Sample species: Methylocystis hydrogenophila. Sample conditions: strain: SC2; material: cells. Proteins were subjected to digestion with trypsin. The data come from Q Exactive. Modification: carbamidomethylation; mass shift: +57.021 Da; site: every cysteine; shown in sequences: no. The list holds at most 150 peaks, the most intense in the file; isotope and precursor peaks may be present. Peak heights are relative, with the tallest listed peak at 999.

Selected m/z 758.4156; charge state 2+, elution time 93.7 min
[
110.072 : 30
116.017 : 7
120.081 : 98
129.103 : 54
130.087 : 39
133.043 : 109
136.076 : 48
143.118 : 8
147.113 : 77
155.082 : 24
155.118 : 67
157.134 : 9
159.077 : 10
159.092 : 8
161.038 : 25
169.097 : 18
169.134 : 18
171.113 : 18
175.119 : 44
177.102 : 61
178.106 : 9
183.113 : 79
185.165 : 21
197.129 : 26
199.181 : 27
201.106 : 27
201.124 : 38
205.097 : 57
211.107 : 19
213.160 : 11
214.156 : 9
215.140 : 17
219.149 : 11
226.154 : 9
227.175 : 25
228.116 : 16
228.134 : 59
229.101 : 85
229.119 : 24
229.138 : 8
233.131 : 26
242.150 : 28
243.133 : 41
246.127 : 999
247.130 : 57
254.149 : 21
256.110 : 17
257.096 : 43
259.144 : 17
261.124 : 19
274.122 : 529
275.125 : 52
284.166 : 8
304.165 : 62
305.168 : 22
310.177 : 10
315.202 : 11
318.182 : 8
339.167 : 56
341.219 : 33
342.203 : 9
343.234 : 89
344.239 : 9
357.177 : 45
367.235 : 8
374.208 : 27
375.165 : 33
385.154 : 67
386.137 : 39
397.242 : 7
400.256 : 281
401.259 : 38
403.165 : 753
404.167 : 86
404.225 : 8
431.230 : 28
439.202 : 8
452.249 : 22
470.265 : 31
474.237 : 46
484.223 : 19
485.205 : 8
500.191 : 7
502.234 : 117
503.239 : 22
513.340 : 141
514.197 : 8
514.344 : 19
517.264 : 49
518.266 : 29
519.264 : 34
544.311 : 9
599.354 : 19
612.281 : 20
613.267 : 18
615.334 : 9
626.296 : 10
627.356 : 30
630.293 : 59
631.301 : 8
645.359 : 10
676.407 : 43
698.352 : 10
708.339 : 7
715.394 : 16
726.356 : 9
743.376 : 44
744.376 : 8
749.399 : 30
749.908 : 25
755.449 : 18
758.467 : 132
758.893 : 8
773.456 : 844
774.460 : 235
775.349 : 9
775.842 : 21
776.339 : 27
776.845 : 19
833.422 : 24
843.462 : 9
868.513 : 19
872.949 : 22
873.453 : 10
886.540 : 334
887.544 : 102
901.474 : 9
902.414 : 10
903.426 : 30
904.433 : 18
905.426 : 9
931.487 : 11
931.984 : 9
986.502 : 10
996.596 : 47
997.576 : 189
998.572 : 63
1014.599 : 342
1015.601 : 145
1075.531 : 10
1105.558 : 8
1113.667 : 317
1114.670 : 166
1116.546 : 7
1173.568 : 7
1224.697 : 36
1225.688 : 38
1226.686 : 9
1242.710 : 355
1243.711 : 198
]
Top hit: CLEVQLPYLGPVK [99%]
Mods: only the fixed ones
Theoretical neutral mass: 1514.8167 Da
Error: -0.0 ppm
Cleavages seen: 10 of 12
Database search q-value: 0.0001
Observed mass: 1514.817 Da
Stretches of unproven order: C1-L2, P11-V12
Fragment annotation: y(1) +K at 147.113; y(3) +PV at 343.234; y(4) +G at 400.256; y(5) +L at 513.340; y(6) +Y at 676.407; y(7) +P at 773.456; y(8) +L at 886.540; y(9) +Q at 1014.599; y(10) +V at 1113.667; y(11) +E at 1242.710; b(2) +CL at 274.122; b(3) +E at 403.165; b(4) +V at 502.234; b(5) +Q at 630.293; b(6) +L at 743.376; y(1)-H2O at 129.103; y(1)-NH3 at 130.087; y(9)-NH3 at 997.576; y(11)-H2O at 1224.697; y(11)-NH3 at 1225.688; b(2)-H2O at 256.110; b(3)-H2O at 385.154; b(4)-H2O at 484.223; b(5)-H2O at 612.281; b(5)-NH3 at 613.267; b(6)-NH3 at 726.356; a(1) at 133.043; a(2) at 246.127; a(4) at 474.237; LG-CO internal at 143.118; GP internal at 155.082; PV-CO internal at 169.134; LG internal at 171.113; PV internal at 197.129; EV-CO internal at 201.124; EV-H2O internal at 211.107; QL-CO internal at 214.156; LE-CO internal at 215.140; VQ internal at 228.134; EV internal at 229.119; PY-CO internal at 233.131; QL internal at 242.150; LE internal at 243.133; GPV internal at 254.149; PY internal at 261.124; EVQ-H2O internal at 339.167; VQL internal at 341.219; LEV internal at 342.203; EVQ internal at 357.177; LGPV internal at 367.235; LPY internal at 374.208; PYLG internal at 431.230; immonium Y at 136.076; VQ internal M+1 at 229.138; a(2) M+1 at 247.130; b(2) M+1 at 275.125; y(3) M+1 at 344.239; y(4) M+1 at 401.259; b(3) M+1 at 404.167; b(4) M+1 at 503.239; y(5) M+1 at 514.344; b(5) M+1 at 631.301; b(6) M+1 at 744.376; y(7) M+1 at 774.460; y(8) M+1 at 887.544; y(9)-NH3 M+1 at 998.572; y(9) M+1 at 1015.601; y(10) M+1 at 1114.670; y(11)-NH3 M+1 at 1226.686; y(11) M+1 at 1243.711